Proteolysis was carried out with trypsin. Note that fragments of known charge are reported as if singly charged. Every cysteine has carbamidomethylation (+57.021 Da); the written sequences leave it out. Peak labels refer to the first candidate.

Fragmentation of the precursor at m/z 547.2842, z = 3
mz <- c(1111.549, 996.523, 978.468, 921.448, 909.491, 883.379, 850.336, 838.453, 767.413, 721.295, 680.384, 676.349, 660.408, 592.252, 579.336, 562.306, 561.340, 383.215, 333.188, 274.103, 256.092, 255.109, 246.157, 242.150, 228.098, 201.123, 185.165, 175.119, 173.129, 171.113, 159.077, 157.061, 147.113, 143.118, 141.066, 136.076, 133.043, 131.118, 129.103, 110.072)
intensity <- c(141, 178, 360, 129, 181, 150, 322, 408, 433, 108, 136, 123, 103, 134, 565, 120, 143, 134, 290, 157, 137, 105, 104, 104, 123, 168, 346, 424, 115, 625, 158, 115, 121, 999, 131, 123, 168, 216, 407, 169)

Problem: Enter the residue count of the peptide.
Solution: Residue count: 17.

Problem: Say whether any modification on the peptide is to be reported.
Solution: No, nothing to report.

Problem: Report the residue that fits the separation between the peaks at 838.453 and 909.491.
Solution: The separation is 71.038, consistent with alanine (A) at residue mass 71.037.

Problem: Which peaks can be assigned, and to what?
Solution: y1 +R = 175.119, y2 +A = 246.157, y3 +H = 383.215, y5 +PV = 579.336, y6 +T = 680.384, y7 +S = 767.413, y8 +A = 838.453, y9 +A = 909.491, y10 +S = 996.523, y11 +D = 1111.549, b2 +AV = 171.113, y5-17 = 562.306, a2 = 143.118, int. SA-18 = 141.066, int. SA = 159.077, int. LS-28 = 173.129, int. LS = 201.123, int. SAD-18 = 256.092, int. SAD = 274.103, imm(H) = 110.072

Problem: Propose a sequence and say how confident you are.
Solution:
1. AVLSSADSAASTPVHAR [99%]

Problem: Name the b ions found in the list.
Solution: b2.

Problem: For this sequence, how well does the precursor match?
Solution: A theoretical m/z of 547.2848 puts the error at -1.1 ppm.

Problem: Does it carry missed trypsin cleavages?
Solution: Zero.

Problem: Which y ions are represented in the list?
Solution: y1, y2, y3, y5, y6, y7, y8, y9, y10 and y11.